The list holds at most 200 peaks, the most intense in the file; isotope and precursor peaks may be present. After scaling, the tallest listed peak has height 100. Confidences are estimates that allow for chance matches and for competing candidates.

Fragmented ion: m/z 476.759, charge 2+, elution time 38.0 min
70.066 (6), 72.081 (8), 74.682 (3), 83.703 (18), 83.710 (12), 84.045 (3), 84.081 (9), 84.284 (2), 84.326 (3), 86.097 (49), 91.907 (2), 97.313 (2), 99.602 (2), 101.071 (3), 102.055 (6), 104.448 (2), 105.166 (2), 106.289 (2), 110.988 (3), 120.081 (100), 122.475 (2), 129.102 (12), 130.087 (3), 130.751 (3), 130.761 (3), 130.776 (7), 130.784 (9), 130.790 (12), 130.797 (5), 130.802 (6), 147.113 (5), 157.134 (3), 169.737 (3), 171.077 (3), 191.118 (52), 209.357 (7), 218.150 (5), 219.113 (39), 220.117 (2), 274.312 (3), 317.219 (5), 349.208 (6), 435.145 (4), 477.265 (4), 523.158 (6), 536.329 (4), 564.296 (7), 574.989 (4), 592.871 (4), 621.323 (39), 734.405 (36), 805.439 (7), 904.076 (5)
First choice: FAIGSQTTK (secure, 99%)
Modified residues: none
Formula: C42H69N11O14
Theoretical neutral mass: 951.5025 Da
Share of listed intensity explained: 68%
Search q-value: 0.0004
Source protein: PEST proteolytic signal-containing nuclear protein (PCNP, Q8WW12)
Location: 73-81
Protein's organism: Homo sapiens
Neutral mass: 951.503 Da
Order taken from the database: S5-Q6
Fragment matches:
84.045 → immonium Q-NH3
84.081 → immonium K-NH3
86.097 → immonium L/I
101.071 → immonium Q
120.081 → immonium F
129.102 → y1-H2O+
130.087 → y1-NH3+
147.113 → y1+
191.118 → a2+
219.113 → b2+
220.117 → b2+ 13C
349.208 → y3+
564.296 → y5+
621.323 → y6+
734.405 → y7+
805.439 → y8+

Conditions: The biological source of the sample is Homo sapiens. Sample details: material: leukemic blasts; clinical group: acute myeloid leukemia; extract: MHC class I peptides. Data were acquired on peptides that had not been treated with a protease. Measured on Q Exactive HF.